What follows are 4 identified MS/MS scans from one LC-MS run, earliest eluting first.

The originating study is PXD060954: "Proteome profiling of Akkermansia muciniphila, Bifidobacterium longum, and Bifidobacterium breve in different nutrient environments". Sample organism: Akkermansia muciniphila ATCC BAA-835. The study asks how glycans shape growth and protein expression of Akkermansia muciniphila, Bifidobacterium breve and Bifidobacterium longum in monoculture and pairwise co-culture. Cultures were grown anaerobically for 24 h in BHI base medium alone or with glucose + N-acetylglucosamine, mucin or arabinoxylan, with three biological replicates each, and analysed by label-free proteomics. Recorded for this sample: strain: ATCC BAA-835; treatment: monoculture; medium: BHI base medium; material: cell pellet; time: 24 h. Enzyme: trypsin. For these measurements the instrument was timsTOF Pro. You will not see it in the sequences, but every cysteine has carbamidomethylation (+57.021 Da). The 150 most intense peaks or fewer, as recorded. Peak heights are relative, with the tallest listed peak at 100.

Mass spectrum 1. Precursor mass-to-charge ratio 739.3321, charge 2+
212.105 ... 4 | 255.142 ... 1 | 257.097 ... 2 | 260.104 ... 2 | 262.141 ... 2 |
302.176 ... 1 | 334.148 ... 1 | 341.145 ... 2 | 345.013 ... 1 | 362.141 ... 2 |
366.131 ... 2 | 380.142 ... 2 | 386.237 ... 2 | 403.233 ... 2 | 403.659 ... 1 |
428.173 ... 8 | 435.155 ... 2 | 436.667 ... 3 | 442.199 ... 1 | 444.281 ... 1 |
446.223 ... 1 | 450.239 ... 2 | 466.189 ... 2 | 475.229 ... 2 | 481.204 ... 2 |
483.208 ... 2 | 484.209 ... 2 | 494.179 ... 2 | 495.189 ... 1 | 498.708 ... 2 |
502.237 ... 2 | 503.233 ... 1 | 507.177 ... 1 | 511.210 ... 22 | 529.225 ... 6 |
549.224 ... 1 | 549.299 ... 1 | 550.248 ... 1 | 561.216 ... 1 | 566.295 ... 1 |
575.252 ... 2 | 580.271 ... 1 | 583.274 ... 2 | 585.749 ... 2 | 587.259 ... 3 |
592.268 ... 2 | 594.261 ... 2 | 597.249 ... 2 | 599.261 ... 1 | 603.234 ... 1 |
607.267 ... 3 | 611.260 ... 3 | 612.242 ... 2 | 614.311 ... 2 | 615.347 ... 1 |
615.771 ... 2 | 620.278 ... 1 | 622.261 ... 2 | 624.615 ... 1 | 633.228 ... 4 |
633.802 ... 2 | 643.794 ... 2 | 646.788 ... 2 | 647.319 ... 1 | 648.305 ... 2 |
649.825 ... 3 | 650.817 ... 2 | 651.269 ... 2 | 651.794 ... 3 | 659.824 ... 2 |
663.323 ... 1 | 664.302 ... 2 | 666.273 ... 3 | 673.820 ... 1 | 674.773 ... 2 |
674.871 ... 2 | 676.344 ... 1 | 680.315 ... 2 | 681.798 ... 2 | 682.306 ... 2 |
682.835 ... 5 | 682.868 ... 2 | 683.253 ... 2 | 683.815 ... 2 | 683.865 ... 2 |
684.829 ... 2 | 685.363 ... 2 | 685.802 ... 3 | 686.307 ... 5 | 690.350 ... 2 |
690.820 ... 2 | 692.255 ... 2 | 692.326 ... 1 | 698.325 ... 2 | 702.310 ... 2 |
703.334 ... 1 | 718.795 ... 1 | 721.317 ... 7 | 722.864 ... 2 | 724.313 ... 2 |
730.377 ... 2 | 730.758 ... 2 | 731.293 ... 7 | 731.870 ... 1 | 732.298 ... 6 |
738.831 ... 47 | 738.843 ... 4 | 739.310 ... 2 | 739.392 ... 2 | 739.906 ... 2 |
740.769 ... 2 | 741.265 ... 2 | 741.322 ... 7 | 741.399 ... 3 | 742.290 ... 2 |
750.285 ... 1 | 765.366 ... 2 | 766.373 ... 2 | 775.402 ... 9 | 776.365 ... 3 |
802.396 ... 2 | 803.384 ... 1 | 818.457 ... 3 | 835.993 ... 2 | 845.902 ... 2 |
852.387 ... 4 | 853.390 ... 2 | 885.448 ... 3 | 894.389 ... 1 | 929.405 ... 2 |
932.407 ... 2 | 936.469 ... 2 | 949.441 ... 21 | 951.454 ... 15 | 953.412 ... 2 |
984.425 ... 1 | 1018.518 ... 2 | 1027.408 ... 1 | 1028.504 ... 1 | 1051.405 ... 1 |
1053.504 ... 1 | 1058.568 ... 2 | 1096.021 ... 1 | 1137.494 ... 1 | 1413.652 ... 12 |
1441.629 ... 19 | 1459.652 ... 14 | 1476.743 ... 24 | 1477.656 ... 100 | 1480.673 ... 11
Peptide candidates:
- NPESTPSWM[Oxidation]DVAK (0.99)
Formula: C63H96N16O23S
Calculated monoisotopic mass: 1476.6555 Da
Share of listed intensity explained: 31%
Organism: Akkermansia muciniphila
Precursor neutral mass: 1476.650 Da
Interpreted peaks:
ion	m/z
b2	212.105
b3	341.145
b4	428.173
y8²⁺	475.229
b5-H2O	511.210
b5	529.225
y12²⁺	682.306
y6	765.366
y6+i	766.373
y7	852.387
y7+i	853.390
y8-CH4SO	885.448
y8-NH3	932.407
y8	949.441
precursor	1477.656

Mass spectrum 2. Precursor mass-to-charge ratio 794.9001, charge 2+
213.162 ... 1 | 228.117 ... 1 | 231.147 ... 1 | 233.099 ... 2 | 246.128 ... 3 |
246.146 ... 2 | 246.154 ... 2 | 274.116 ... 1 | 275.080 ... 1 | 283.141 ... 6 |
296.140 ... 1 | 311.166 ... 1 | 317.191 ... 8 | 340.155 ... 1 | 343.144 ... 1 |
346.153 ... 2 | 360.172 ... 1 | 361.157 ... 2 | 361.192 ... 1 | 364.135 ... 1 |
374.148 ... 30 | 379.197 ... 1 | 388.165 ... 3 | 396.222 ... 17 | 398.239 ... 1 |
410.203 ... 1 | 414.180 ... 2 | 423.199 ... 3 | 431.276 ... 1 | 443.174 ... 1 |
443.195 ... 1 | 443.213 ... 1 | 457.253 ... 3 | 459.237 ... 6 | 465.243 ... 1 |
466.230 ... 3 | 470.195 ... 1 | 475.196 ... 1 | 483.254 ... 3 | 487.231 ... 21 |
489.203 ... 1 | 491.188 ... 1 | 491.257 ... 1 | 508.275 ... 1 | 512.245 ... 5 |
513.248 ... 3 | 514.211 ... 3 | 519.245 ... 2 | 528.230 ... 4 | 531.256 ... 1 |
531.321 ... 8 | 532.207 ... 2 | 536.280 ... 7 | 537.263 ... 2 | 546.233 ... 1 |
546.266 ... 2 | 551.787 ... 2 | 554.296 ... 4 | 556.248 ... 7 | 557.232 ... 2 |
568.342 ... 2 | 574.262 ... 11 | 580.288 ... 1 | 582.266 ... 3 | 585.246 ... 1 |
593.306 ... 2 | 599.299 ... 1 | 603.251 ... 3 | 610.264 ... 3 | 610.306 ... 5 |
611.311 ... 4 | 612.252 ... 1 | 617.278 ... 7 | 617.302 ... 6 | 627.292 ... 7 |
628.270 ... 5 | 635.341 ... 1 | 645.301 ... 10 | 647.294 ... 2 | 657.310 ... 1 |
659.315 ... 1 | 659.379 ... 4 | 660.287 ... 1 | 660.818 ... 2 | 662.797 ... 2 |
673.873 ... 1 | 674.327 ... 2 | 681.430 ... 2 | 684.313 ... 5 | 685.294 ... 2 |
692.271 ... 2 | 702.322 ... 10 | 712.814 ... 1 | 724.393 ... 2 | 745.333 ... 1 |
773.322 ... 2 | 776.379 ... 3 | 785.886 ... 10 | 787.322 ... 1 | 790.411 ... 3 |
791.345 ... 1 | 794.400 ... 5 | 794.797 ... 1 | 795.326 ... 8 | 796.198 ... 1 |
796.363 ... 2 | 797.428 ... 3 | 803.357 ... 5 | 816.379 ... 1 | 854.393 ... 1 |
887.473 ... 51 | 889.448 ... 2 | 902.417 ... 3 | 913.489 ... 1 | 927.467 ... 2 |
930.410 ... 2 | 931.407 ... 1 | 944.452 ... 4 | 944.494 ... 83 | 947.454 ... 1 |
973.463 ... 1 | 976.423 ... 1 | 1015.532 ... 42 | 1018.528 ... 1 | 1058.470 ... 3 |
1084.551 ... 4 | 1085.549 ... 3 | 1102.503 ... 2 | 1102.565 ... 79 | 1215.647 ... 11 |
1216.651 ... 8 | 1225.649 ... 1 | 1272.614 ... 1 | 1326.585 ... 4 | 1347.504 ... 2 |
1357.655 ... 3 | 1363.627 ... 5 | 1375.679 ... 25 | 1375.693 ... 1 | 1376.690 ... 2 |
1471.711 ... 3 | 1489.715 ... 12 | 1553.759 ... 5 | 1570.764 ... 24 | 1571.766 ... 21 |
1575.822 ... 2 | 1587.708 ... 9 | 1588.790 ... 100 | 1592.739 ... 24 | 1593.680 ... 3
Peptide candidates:
- VNCISAGPMQTLAAR (0.99)
Formula: C65H113N21O21S2
Calculated monoisotopic mass: 1587.7861 Da
Share of listed intensity explained: 66%
Organism: Akkermansia muciniphila
Precursor neutral mass: 1587.786 Da
Interpreted peaks:
ion	m/z
y2	246.154
int. NC	275.080
y3	317.191
a3	346.153
b3	374.148
int. NCI	388.165
int. GPMQ	414.180
a4	459.237
int. NCIS	475.196
b4	487.231
y10²⁺	508.275
y5	531.321
a5	546.266
y11²⁺	551.787
b5-H2O	556.248
b5-NH3	557.232
b5	574.262
a6	617.302
b6-H2O	627.292
b6-NH3	628.270
b6	645.301
y6	659.379
a7	674.327
b7-H2O	684.313
b7-NH3	685.294
b7	702.322
precursor-H2O²⁺	785.886
y7	790.411
y8	887.473
a9	902.417
y9-NH3	927.467
b9	930.410
b9+i	931.407
y9	944.494
y10	1015.532
b10	1058.470
y11-H2O	1084.551
y11-H2O+i	1085.549
y11	1102.565
y12	1215.647
y12+i	1216.651
b12	1272.614
y13-H2O	1357.655
y13	1375.679
y13+i	1376.690
y14-H2O	1471.711
y14	1489.715
precursor	1588.790

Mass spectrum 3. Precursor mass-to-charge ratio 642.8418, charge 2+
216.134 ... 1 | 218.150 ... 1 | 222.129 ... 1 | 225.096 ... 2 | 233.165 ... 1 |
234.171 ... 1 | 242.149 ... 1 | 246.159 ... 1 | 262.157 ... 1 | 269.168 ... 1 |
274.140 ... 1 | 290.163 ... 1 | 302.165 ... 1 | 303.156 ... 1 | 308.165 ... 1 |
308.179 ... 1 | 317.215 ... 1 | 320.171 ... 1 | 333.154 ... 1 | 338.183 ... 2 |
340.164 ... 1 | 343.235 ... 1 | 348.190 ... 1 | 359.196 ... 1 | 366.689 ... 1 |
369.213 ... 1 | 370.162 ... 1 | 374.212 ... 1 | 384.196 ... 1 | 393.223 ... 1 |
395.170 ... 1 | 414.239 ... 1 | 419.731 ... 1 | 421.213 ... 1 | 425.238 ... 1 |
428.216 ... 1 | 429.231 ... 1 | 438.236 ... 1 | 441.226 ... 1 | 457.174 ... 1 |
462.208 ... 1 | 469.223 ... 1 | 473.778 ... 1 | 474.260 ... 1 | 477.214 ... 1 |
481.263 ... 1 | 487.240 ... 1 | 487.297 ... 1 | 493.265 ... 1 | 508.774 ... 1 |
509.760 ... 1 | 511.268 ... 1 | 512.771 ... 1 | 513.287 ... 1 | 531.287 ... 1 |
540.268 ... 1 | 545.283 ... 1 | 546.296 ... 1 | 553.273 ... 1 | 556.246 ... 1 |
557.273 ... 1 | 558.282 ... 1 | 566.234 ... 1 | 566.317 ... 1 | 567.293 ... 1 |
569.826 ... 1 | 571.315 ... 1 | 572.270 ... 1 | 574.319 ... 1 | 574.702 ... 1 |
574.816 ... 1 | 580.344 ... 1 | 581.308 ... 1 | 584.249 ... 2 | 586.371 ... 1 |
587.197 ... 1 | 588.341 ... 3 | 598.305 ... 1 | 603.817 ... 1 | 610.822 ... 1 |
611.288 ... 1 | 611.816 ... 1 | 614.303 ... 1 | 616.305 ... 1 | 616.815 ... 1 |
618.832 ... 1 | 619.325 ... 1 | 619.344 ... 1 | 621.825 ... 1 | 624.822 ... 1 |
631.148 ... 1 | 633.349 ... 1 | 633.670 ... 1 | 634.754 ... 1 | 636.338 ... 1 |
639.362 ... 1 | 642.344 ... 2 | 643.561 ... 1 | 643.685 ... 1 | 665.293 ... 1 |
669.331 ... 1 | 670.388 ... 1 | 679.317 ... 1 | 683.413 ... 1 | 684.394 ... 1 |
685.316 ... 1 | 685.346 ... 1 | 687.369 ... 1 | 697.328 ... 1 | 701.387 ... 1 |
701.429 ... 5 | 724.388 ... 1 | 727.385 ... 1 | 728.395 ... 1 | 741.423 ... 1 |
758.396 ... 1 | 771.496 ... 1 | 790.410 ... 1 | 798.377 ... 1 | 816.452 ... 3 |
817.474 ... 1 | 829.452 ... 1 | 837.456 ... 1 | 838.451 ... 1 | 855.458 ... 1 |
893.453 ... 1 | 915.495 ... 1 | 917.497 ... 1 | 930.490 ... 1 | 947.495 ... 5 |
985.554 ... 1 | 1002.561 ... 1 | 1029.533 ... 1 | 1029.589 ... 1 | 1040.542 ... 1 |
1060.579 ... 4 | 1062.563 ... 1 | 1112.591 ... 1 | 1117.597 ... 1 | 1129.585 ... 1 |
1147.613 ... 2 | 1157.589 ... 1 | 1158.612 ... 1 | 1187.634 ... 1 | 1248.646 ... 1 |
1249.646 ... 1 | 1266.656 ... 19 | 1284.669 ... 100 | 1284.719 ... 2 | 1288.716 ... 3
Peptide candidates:
- HSLMDLTLQAR (0.99)
Formula: C54H93N17O17S
Calculated monoisotopic mass: 1283.6656 Da
Share of listed intensity explained: 70%
Organism: Akkermansia muciniphila
Precursor neutral mass: 1283.669 Da
Interpreted peaks:
ion	m/z
b2	225.096
y2	246.159
b3-H2O	320.171
b3	338.183
b6-H2O²⁺	340.164
y3	374.212
a4	441.226
b4	469.223
y4	487.297
b9-H2O²⁺	511.268
b5-H2O	566.234
y5-NH3	571.315
y10²⁺	574.319
y10²⁺+i	574.816
b5	584.249
y5	588.341
b6-H2O	679.317
y6-H2O	683.413
y6-NH3	684.394
b6	697.328
y6	701.429
b7	798.377
y7	816.452
b8-H2O	893.453
y8	947.495
y9	1060.579
y10-H2O	1129.585
y10	1147.613
precursor	1284.669

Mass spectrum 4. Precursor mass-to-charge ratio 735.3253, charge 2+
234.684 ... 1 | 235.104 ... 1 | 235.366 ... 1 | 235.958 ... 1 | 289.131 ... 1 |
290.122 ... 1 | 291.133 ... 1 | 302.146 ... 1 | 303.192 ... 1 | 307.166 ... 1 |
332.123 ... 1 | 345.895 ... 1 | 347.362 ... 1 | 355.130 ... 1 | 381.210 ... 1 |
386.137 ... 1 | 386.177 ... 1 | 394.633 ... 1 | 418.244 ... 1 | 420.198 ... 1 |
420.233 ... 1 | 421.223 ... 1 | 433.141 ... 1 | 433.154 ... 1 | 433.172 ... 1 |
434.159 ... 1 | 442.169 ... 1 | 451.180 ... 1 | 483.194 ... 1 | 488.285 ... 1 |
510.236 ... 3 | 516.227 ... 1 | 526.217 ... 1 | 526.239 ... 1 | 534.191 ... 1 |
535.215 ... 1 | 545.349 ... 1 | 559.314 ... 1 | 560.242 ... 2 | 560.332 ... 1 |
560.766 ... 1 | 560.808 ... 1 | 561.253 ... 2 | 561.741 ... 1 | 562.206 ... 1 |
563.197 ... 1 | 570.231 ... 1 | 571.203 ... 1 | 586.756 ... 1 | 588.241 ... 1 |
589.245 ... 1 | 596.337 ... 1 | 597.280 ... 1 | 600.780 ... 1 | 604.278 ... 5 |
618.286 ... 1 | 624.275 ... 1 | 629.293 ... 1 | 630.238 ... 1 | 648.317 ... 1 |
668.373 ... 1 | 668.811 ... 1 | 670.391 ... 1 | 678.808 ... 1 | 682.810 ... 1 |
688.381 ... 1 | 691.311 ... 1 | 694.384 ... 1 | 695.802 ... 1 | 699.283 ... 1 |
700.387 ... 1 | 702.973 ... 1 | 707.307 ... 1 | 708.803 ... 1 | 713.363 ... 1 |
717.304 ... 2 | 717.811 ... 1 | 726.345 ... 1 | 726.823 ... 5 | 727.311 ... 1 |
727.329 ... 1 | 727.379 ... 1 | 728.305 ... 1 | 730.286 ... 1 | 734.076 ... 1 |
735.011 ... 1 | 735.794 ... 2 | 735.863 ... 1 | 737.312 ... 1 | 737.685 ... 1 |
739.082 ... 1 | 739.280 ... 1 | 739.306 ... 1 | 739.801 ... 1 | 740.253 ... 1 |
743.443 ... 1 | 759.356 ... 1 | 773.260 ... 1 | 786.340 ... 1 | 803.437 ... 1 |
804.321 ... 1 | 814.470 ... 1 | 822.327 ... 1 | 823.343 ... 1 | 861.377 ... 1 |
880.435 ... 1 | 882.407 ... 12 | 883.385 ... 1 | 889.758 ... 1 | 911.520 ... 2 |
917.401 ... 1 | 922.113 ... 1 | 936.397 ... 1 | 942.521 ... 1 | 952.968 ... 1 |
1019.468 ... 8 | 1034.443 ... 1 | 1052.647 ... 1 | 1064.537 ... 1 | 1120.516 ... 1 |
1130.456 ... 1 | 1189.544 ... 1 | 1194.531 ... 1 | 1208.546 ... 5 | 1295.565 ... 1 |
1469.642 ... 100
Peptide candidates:
- DFSTHFSLDNMR (0.90)
Formula: C63H92N18O21S
Calculated monoisotopic mass: 1468.6405 Da
Share of listed intensity explained: 73%
Organism: Akkermansia muciniphila
Precursor neutral mass: 1468.636 Da
Interpreted peaks:
ion	m/z
a2	235.104
y2-NH3	289.131
b3-H2O	332.123
int. THF	386.177
y3	420.198
b4-H2O	433.172
b4	451.180
y8²⁺	510.236
a5	560.242
y9²⁺	560.766
b5-H2O	570.231
b5	588.241
y10²⁺	604.278
y5	648.317
y11-H2O²⁺	668.811
b6-H2O	717.304
precursor-NH3²⁺	726.823
precursor-NH3²⁺+i	727.329
b7-H2O	804.321
b7	822.327
y7	882.407
b8-H2O	917.401
y8	1019.468
y9	1120.516
y10-H2O	1189.544
precursor	1469.642